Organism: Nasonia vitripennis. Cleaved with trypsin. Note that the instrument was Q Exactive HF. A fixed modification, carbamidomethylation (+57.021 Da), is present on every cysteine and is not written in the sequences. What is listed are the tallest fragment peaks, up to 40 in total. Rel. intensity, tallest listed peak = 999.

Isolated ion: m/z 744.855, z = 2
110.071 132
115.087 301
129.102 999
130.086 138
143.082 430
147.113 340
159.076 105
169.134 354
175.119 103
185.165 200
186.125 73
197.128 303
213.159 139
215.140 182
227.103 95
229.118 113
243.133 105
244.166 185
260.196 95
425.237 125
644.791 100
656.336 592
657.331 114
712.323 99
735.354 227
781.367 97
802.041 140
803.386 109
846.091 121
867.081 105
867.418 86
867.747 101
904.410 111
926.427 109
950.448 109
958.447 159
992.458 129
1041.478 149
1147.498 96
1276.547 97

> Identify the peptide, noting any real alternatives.
  IVEQDTM(+15.99)PPTGER (prob. 99%)

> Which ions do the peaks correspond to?
ion	m/z
y6	656.336
a2	185.165
b2	213.159
y8	904.410
y1	175.119
y11	1276.547
y10	1147.498

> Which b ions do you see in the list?
b2.

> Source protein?
RNA helicase (A0A7M7HJJ1), residues 410 to 422 (not unique: other genes encoding it, 5).

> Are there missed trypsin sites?
No missed cleavages.